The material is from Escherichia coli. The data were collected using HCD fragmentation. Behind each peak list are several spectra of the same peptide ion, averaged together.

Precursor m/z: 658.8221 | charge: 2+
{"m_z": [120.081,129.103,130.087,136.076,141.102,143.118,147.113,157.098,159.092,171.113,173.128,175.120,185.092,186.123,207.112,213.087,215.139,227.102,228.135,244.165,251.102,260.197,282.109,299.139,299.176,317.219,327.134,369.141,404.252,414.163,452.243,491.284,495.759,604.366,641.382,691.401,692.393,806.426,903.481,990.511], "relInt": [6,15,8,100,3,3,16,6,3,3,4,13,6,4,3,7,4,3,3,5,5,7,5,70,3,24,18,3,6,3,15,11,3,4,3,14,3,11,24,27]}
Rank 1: YYSPDSLSSGIK (secure, 99%)
Modifications: none | Molecular formula: C59H89N13O21 | Calculated mass: 1315.6296 Da | Intensity explained: 87% | Residues the ladder does not order: none
Assignments: {"y1 +K": 147.113, "y2 +I": 260.197, "y3 +G": 317.219, "y4 +S": 404.252, "y5 +S": 491.284, "y6 +L": 604.366, "y7 +S": 691.401, "y8 +D": 806.426, "y9 +P": 903.481, "y9 2+": 452.243, "y10 +S": 990.511, "y10 2+": 495.759, "b2 +YY": 327.134, "b3 +S": 414.163, "y1-H2O": 129.103, "y1-NH3": 130.087, "a2": 299.139, "internal GI-CO": 143.118, "internal SP-CO": 157.098, "internal GI": 171.113, "internal SP": 185.092, "internal PD": 213.087, "internal YS": 251.102, "Y immonium": 136.076, "y7 13C": 692.393}